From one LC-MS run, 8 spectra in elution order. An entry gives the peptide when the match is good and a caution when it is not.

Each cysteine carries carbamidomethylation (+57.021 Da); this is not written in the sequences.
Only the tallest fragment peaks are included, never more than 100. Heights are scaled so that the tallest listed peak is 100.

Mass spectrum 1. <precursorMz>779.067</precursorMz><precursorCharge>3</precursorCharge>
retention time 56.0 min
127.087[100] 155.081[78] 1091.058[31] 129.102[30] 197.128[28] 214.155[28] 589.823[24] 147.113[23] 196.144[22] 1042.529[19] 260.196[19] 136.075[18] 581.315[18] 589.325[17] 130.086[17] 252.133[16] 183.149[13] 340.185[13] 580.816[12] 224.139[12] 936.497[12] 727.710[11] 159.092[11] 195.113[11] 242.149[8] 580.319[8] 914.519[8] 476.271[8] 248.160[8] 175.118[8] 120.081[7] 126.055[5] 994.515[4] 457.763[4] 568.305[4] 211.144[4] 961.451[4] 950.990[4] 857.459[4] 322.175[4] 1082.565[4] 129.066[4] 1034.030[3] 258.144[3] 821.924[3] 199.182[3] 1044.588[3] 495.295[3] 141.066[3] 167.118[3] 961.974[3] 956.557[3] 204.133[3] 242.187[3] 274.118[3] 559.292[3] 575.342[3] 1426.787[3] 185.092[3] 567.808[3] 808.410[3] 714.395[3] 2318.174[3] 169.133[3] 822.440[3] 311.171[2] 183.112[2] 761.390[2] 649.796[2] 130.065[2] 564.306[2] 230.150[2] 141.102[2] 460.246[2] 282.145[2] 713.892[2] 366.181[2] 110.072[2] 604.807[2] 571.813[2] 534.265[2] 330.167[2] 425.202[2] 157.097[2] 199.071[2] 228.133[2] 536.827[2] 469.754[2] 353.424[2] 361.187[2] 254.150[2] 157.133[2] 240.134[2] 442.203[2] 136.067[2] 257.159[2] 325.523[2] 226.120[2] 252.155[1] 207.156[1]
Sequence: GPPPSWASEPERPSILSASELK
Probability correct: 0.90
Assignments: 147.113 (y1), 260.196 (y2), 476.271 (y4), 1044.588 (y10), 1426.787 (y13), 713.892 (y13++), 821.924 (y15++), 857.459 (y16++), 1042.529 (y19++), 1091.058 (y20++), 727.710 (y20+++), 155.081 (b2), 252.133 (b3), 129.102 (y1-H2O), 130.086 (y1-NH3), 242.187 (y2-H2O), 1034.030 (y19-NH3++), 127.087 (a2), 224.139 (a3), 157.097 (int. PS-CO), 167.118 (int. PP-CO), 185.092 (int. PS), 195.113 (int. PP), 274.118 (int. SW), 282.145 (int. PPS), 330.167 (int. SEL), 159.092 (imm. W), 714.395 (y13++ 13C)

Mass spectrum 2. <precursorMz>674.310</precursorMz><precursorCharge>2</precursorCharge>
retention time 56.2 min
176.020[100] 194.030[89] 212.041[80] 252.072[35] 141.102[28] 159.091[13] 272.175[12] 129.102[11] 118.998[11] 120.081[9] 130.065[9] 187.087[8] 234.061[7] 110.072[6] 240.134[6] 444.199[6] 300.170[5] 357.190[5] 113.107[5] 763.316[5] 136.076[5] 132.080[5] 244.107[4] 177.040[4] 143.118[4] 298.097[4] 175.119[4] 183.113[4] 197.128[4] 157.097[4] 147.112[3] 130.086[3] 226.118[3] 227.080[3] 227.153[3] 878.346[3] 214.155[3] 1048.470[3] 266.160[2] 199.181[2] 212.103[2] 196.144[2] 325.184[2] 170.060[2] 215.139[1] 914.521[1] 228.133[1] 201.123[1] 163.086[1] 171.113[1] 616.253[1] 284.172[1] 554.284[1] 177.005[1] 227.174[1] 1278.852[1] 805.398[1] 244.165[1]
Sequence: IWGLDFGDCHK
Probability correct: 0.90
Assignments: 147.112 (y1), 284.172 (y2), 444.199 (y3), 616.253 (y5), 763.316 (y6), 878.346 (y7), 300.170 (b2), 357.190 (b3), 129.102 (y1-H2O), 130.086 (y1-NH3), 266.160 (y2-H2O), 272.175 (a2), 110.072 (imm. H), 120.081 (imm. F), 159.091 (imm. W)

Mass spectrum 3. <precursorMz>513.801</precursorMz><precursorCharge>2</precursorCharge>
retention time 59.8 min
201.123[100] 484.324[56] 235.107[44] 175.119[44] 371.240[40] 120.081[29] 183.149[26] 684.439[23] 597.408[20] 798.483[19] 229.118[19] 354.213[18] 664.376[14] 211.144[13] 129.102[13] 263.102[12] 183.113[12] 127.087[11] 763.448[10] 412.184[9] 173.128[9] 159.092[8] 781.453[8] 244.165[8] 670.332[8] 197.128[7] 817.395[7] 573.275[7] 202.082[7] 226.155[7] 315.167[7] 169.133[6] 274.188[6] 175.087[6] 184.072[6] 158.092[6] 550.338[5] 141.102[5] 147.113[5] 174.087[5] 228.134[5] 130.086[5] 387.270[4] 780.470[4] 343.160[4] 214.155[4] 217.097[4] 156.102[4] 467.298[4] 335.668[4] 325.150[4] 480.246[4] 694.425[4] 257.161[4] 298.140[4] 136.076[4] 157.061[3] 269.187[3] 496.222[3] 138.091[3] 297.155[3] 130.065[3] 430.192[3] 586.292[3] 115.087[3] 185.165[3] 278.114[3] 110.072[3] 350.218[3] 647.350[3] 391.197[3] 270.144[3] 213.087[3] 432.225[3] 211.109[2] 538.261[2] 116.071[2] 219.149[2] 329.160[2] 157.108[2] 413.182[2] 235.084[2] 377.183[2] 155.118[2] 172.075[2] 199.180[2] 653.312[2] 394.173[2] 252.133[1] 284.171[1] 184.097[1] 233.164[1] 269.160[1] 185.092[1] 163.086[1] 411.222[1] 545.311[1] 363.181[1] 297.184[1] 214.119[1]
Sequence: DLNSILPVR
Probability correct: 0.99
Assignments: 175.119 (y1), 274.188 (y2), 371.240 (y3), 484.324 (y4), 597.408 (y5), 684.439 (y6), 798.483 (y7), 229.118 (b2), 343.160 (b3), 430.192 (b4), 157.108 (y1-H2O), 158.092 (y1-NH3), 257.161 (y2-NH3), 354.213 (y3-NH3), 467.298 (y4-NH3), 780.470 (y7-H2O), 781.453 (y7-NH3), 211.109 (b2-H2O), 325.150 (b3-H2O), 412.184 (b4-H2O), 201.123 (a2), 315.167 (a3), 169.133 (int. PV-CO), 174.087 (int. NS-CO), 183.149 (int. LP-CO), 184.072 (int. NS-H2O), 197.128 (int. PV), 202.082 (int. NS), 211.144 (int. LP), 228.134 (int. LN)
Probable co-eluting peptide: DFVNYLVR [z=2] - 263.102 (b2), 387.270 (y3), 550.338 (y4), 664.376 (y5), 763.448 (y6)

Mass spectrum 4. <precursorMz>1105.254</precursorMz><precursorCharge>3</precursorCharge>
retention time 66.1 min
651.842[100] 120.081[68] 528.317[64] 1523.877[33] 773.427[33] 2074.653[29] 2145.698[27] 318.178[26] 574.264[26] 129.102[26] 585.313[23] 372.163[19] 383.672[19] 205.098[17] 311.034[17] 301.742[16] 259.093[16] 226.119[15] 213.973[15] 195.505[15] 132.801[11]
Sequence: KAGSALPGFANSPAGSTSVVLVPPAHGTLVPDGNK
Probability correct: 0.60
Assignments: 318.178 (y3), 651.842 (y13++), 528.317 (b6), 129.102 (y1-H2O), 120.081 (b3-H2O++), 205.098 (int. GF), 226.119 (int. PAG), 574.264 (int. PGFANS)

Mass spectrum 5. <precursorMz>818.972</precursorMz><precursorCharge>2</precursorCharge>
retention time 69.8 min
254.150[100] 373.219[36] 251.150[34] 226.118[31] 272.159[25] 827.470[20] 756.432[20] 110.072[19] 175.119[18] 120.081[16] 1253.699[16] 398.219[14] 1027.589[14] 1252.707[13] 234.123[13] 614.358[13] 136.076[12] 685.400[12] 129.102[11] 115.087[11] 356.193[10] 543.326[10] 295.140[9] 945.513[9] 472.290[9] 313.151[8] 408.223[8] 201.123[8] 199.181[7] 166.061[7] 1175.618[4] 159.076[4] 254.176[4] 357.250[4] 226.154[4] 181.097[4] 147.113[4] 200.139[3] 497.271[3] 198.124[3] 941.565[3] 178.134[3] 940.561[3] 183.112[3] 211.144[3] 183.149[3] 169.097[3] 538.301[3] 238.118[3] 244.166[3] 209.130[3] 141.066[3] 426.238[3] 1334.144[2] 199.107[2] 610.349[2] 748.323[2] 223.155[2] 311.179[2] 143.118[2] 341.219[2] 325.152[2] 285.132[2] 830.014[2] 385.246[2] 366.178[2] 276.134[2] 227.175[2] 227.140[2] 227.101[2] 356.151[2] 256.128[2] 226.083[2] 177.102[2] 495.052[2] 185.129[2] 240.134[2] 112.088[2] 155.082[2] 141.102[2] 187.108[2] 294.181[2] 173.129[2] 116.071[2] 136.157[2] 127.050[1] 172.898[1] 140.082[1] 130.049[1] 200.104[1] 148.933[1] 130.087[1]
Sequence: ASLLPQSLAAAAAVPTR
Probability correct: 0.99
Assignments: 175.119 (y1), 373.219 (y3), 472.290 (y4), 543.326 (y5), 614.358 (y6), 685.400 (y7), 756.432 (y8), 827.470 (y9), 940.561 (y10), 1027.589 (y11), 1252.707 (y13), 159.076 (b2), 272.159 (b3), 385.246 (b4), 610.349 (b6), 356.193 (y3-NH3), 141.066 (b2-H2O), 254.150 (b3-H2O), 244.166 (a3), 357.250 (a4), 173.129 (int. SL-CO), 181.097 (int. PT-H2O), 183.112 (int. SL-H2O), 183.149 (int. LP-CO), 185.129 (int. LA), 198.124 (int. PQ-CO), 199.107 (int. PT), 199.181 (int. LL-CO), 201.123 (int. SL), 211.144 (int. LP), 226.118 (int. PQ), 227.175 (int. LL), 295.140 (int. PQS-H2O), 313.151 (int. PQS), 426.238 (int. LPQS), 497.271 (int. PQSLA), 112.088 (imm. R-NH3), 941.565 (y10 13C)

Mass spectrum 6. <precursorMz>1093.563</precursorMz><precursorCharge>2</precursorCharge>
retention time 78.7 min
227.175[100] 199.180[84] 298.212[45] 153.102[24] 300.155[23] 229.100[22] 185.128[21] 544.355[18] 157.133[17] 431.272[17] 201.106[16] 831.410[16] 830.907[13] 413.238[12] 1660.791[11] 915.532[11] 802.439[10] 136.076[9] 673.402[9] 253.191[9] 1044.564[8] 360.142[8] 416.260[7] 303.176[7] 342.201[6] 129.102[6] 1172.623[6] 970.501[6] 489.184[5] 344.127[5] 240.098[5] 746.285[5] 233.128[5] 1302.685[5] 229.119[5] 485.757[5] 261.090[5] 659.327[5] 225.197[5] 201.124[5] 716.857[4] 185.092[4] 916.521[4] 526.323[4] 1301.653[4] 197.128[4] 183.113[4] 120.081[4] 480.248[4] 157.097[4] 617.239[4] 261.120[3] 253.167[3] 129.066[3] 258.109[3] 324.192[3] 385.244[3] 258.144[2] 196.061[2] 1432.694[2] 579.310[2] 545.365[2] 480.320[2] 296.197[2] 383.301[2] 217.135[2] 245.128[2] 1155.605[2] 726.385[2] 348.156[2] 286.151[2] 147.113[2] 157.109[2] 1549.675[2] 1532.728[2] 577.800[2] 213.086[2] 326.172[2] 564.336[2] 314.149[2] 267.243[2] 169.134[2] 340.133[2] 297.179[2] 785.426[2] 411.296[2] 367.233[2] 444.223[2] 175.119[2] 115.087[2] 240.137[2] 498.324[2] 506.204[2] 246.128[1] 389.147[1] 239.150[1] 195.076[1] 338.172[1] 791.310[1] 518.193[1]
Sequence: LLALDPMMEQEIEEIRQK
Probability correct: 0.99
Assignments: 147.113 (y1), 431.272 (y3), 544.355 (y4), 673.402 (y5), 802.439 (y6), 915.532 (y7), 1044.564 (y8), 1172.623 (y9), 1301.653 (y10), 1432.694 (y11), 716.857 (y11++), 1660.791 (y13), 830.907 (y13++), 227.175 (b2), 298.212 (b3), 411.296 (b4), 526.323 (b5), 129.102 (y1-H2O), 258.144 (y2-NH3), 1155.605 (y9-NH3), 199.180 (a2), 383.301 (a4), 498.324 (a5), 157.133 (int. LA-CO), 185.092 (int. DP-CO), 185.128 (int. LA), 201.106 (int. PM-CO), 201.124 (int. LD-CO), 213.086 (int. DP), 229.100 (int. PM), 229.119 (int. LD), 240.098 (int. EQ-H2O), 258.109 (int. EQ), 261.090 (int. ME), 300.155 (int. ALD), 326.172 (int. LDP), 344.127 (int. DPM), 360.142 (int. PMM), 389.147 (int. MEQ), 413.238 (int. LALD), 489.184 (int. PMME), 518.193 (int. MEQE), 617.239 (int. PMMEQ), 746.285 (int. PMMEQE), 831.410 (y13++ 13C)

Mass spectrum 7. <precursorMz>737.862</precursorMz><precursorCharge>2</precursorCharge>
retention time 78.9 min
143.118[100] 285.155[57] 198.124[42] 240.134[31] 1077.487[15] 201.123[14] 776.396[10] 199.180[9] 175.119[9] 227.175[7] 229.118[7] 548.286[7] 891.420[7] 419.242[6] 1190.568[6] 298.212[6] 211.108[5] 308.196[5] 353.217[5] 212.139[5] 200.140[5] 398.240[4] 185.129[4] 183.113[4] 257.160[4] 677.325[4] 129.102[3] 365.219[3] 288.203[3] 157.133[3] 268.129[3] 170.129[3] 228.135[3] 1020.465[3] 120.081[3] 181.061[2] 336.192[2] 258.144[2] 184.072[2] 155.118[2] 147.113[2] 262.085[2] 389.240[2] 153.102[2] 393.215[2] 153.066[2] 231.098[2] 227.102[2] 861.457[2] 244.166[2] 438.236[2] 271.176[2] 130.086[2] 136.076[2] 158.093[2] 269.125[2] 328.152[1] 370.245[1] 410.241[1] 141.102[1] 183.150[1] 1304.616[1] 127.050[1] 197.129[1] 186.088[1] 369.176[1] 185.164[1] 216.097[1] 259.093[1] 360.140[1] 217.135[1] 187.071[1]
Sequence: VANLEANNNGRM(ox)R
Probability correct: 0.90
Assignments: 175.119 (y1), 1077.487 (y9), 1190.568 (y10), 1304.616 (y11), 285.155 (b3), 398.240 (b4), 158.093 (y1-NH3), 153.102 (b2-H2O), 268.129 (b3-NH3), 143.118 (a2), 257.160 (a3), 370.245 (a4), 186.088 (int. AN), 200.140 (int. NL-CO), 228.135 (int. NL)

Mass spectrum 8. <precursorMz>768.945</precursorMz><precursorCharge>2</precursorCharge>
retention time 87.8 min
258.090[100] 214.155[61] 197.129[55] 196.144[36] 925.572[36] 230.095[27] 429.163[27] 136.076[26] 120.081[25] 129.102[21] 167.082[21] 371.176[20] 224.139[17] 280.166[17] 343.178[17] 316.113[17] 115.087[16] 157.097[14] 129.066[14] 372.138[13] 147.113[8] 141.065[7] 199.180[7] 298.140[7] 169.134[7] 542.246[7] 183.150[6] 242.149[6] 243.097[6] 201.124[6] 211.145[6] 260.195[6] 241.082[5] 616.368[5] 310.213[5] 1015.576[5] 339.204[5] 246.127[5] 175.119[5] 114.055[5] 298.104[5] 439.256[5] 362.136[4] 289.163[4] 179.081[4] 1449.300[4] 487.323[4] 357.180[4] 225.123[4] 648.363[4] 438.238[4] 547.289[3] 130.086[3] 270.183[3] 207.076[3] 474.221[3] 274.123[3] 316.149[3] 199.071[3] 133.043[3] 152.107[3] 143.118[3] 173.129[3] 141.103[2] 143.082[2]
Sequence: QLPCIPLVENLLK
Probability correct: 0.99
Assignments: 147.113 (y1), 260.195 (y2), 487.323 (y4), 616.368 (y5), 925.572 (y8), 242.149 (b2), 339.204 (b3), 129.102 (y1-H2O), 130.086 (y1-NH3), 224.139 (b2-H2O), 225.123 (b2-NH3), 214.155 (a2), 310.213 (int. PLV), 357.180 (int. ENL), 371.176 (int. LPC), 439.256 (int. PLVE), 133.043 (imm. C(cam))

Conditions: The biological material was derived from Homo sapiens. Digestion was done with trypsin. Precursors were fragmented using HCD; instrument: Q Exactive.